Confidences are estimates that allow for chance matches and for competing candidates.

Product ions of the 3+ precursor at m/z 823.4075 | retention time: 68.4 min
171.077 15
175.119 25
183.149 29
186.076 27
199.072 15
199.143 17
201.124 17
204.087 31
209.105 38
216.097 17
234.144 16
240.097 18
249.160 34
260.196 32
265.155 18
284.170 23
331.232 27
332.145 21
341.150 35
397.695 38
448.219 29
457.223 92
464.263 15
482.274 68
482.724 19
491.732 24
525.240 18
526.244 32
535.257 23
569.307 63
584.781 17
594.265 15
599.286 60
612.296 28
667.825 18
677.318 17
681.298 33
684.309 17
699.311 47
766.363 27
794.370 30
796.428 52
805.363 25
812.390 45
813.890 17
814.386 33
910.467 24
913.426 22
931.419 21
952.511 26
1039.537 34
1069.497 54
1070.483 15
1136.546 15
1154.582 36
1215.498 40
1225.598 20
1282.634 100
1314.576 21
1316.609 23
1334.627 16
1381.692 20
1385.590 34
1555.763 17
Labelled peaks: 1282.634 = y13; 457.223 = b9++; 482.274 = y4; 569.307 = y5; 1069.497 = b11-H2O; 796.428 = y7; 699.311 = b7; 812.390 = b8; 209.105 = b2; 397.695 = b8-H2O++; 1154.582 = y11; 341.150 = b7-H2O++; 1039.537 = y10; 681.298 = b7-H2O; 794.370 = b8-H2O; 448.219 = b9-H2O++; 952.511 = y9; 491.732 = b10-H2O++; 535.257 = b11-H2O++; 284.170 = y2; 913.426 = b9; 1225.598 = y12; 1381.692 = y14; 525.240 = b5; 1555.763 = y16; 201.124 = SI internal; 584.781 = b12-H2O++; 216.097 = SQ internal; 464.263 = y4-H2O; 1070.483 = b11-NH3; 594.265 = b6-H2O
Rank 1: HATSQSSITSSVGADSGVNLSPTHK
Posterior probability: 0.99
Competing matches: none close
Calculated mass: 2467.1939 Da
Bond coverage: 15 of 24
Source protein: CUE domain-containing protein (CELE_Y71F9AL.9, Q9N4I3)
Position in protein: 202-226
Observed mass: 2467.201 Da

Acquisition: The study covers Caenorhabditis elegans and Homo sapiens. enzyme=trypsin. Data were collected with HCD fragmentation on Q Exactive HF.